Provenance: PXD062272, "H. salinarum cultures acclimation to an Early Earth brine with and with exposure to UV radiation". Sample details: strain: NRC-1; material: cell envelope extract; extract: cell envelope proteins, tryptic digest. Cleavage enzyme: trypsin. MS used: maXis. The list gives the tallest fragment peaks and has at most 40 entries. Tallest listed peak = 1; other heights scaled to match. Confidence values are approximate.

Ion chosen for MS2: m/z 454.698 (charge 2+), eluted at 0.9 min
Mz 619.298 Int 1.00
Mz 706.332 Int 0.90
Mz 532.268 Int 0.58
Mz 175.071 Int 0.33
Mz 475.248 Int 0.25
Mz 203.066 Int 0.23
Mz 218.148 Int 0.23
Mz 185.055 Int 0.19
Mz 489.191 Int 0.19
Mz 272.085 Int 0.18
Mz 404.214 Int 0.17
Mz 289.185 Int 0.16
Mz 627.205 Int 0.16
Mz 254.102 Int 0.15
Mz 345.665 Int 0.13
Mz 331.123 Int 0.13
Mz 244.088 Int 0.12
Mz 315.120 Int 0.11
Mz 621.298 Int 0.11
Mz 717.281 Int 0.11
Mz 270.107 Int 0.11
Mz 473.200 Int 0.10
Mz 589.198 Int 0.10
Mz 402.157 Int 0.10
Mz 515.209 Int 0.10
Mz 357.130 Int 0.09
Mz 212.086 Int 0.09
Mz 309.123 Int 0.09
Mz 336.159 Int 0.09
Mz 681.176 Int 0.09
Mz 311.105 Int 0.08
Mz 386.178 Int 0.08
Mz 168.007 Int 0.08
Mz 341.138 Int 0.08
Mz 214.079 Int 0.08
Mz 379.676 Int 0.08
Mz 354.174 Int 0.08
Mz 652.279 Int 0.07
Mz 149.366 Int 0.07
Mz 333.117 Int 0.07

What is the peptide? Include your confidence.
DSSSGADAAK
P(correct): 99%

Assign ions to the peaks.
y2 (218.148), y3 (289.185), y4 (404.214), y5 (475.248), y6 (532.268), y7 (619.298), y8 (706.332), b2 (203.066), b2-H2O (185.055), b3-H2O (272.085), a2 (175.071), int SGAD (331.123)

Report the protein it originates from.
Cell surface glycoprotein (csg, P0DME1), residues 301 to 310.